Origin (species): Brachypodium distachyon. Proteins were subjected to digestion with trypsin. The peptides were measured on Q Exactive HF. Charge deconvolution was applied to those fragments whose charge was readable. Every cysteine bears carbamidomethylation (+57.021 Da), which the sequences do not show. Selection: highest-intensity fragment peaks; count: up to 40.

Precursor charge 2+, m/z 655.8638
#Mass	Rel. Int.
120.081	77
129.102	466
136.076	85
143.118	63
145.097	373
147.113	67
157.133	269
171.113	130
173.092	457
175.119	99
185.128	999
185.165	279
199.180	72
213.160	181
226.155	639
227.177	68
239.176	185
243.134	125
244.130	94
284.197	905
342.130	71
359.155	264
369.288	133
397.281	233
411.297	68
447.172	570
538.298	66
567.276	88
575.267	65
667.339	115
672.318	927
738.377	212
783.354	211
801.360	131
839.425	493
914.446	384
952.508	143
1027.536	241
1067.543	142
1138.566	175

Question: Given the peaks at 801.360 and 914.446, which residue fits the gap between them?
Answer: The difference is 113.086, which corresponds to leucine or isoleucine (L/I), residue mass 113.084.

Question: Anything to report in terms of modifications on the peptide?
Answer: No, none.

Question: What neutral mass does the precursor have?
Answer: Applying (m/z − 1.00728) × 2 yields 1309.713 Da.

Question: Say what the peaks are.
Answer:
* 447.172 = y4
* 575.267 = y5 +K
* 672.318 = y6 +P
* 801.360 = y7 +E
* 914.446 = y8 +L
* 1027.536 = y9 +I
* 185.128 = b2 +IA
* 284.197 = b3 +V
* 397.281 = b4 +I
* 783.354 = y7-H2O
* 157.133 = a2
* 369.288 = a4
* 143.118 = int(AV-CO)
* 171.113 = int(AV)
* 185.165 = int(VI-CO)
* 199.180 = int(IL-CO)
* 213.160 = int(VI)
* 226.155 = int(PK)
* 227.177 = int(IL)
* 243.134 = int(LE)
* 342.130 = int(PDE)
* 567.276 = int(PKPDE)

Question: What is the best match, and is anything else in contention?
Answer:
  IAVILEPKPDES [high]

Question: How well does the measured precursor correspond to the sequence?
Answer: The error is +0.1 ppm relative to the theoretical m/z of 655.8637.